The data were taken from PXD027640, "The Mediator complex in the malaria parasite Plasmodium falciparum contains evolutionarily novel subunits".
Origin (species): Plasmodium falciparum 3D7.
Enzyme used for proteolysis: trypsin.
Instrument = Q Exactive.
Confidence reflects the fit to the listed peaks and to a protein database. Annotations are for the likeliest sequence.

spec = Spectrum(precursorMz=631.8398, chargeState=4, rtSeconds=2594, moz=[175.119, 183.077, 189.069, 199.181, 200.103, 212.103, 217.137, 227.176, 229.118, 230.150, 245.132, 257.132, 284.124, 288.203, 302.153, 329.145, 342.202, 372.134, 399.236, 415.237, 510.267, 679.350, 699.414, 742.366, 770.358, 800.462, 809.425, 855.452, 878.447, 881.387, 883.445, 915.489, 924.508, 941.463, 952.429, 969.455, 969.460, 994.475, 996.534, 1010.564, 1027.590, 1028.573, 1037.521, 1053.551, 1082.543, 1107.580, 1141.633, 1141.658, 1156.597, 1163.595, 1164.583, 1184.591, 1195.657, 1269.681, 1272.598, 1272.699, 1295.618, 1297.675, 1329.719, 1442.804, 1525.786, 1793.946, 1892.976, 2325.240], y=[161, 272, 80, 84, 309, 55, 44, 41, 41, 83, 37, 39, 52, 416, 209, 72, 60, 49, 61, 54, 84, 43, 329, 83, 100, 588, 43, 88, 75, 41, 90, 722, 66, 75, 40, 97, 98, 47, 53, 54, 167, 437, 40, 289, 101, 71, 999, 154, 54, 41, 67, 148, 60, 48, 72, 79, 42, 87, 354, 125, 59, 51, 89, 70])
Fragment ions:
y1	175.119
y2	288.203
y6	699.414
y7	800.462
y8	915.489
y9	1028.573
y10	1141.658
y11	1272.699
y12	1329.719
y13	1442.804
y20	2325.240
b2	200.103
b3	329.145
b7	809.425
b8	969.455
b9	1082.543
y3-18	399.236
y9-18	1010.564
b2-17	183.077
b8-17	952.429
a8	941.463
internal GM	189.069
internal LL-28	199.181
internal PN	212.103
internal ML-28	217.137
internal LL	227.176
internal LD	229.118
internal TK	230.150
internal ML	245.132
internal GPE	284.124
internal LGM	302.153
internal LLD	342.202
internal PNC(cam)	372.134
internal LLGM	415.237
Candidates, best first: {"AQELRPNC(cam)LLGMLLDTKGPEIR": "secure"}
Precursor mass error: -0.0 ppm | Explained intensity: 62% | Backbone bonds with an ion: 14 of 21 | Taxon: Plasmodium falciparum | Neutral mass: 2523.330 Da | Order not fixed by the main ion series: A1-Q2, L4-N7, K17-E20